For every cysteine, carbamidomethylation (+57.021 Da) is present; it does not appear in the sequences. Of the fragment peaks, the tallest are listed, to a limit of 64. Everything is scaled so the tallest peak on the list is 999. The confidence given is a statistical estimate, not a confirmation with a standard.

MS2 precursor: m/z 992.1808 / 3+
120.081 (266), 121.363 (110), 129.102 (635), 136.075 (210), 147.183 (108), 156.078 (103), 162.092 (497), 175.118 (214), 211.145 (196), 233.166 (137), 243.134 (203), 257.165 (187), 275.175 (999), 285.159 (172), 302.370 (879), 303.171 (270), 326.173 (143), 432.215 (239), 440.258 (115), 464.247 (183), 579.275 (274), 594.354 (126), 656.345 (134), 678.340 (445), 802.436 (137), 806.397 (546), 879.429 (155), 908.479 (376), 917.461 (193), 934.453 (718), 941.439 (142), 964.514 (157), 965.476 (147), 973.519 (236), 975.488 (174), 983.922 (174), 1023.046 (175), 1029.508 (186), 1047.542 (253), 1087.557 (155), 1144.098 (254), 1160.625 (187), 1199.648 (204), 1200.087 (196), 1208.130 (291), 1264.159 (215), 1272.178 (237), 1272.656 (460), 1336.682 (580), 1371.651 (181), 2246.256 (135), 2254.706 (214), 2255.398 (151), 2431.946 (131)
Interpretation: (+42.01)-FLEQQNQVLQTKWELLQQVDTSTR
Posterior probability: 0.99
Lower-ranked matches: none in contention
Formula: C131H208N36O43
Mass error: +0.3 ppm
Matched intensity: 60%
Cleavages seen: 15 of 23
From protein: Keratin, type II cytoskeletal 1 (KRT1, P04264)
Position in protein: 200-223
Explained peaks:
y1	175.118
y4	464.247
y5	579.275
y6	678.340
y7	806.397
y8	934.453
y9	1047.542
y10	1160.625
y13^2+	802.436
y16^2+	973.519
y17^2+	1023.046
y19^2+	1144.098
y20^2+	1208.130
y21^2+	1272.178
y22^2+	1336.682
b2	303.171
b3	432.215
b8	1029.508
b15^2+	964.514
y11-17	1272.656
y15-17^2+	908.479
b2-18	285.159
a1	162.092
a2	275.175
int LE	243.134
F immonium	120.081

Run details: Sample from Homo sapiens. Recorded for this sample: material: cultured breast cancer cells. Enzyme: trypsin. The technique used to fragment the peptides was HCD.